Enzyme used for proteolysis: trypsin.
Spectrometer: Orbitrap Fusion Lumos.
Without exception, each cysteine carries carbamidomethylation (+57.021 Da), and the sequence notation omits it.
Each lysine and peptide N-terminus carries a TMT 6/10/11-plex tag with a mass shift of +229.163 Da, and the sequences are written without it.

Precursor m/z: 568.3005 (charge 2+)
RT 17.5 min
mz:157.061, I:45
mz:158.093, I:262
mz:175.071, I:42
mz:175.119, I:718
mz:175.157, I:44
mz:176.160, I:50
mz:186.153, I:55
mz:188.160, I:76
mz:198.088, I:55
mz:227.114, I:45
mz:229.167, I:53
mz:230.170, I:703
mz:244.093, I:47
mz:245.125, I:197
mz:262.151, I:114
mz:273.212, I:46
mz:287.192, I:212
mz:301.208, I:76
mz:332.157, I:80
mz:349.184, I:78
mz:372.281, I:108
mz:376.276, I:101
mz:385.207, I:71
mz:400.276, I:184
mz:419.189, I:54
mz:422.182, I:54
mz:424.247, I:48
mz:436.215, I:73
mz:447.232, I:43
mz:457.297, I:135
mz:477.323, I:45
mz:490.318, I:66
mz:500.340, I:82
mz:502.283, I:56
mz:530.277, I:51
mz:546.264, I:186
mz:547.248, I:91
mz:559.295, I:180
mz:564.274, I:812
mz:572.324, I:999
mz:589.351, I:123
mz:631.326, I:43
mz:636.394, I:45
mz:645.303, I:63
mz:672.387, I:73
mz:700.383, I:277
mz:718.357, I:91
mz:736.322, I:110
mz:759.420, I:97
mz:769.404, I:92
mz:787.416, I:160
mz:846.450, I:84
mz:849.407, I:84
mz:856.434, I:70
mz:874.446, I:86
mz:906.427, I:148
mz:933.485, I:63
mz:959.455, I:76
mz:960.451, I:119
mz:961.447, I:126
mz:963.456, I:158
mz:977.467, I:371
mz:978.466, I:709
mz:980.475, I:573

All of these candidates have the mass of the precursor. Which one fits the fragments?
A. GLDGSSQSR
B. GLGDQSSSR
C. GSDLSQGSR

Choice B, GLGDQSSSR.

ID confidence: 99%
Explained peaks: 157.061: internal-SS-H2O | 158.093: y1-NH3 | 175.071: internal-SS | 175.119: y1 | 230.170: intact tag | 244.093: internal-DQ | 245.125: y2-NH3 | 262.151: y2 | 287.192: b1 | 332.157: y3-NH3 | 349.184: y3 | 372.281: a2 | 400.276: b2 | 419.189: y4-NH3 | 436.215: y4 | 457.297: b3 | 546.264: y5-H2O | 547.248: y5-NH3 | 559.295: prec-H2O++ | 564.274: y5 | 572.324: b4 | 672.387: a5 | 700.383: b5 | 736.322: y7 | 759.420: a6 | 769.404: b6-H2O | 787.416: b6 | 846.450: a7 | 849.407: y8 | 856.434: b7-H2O | 874.446: b7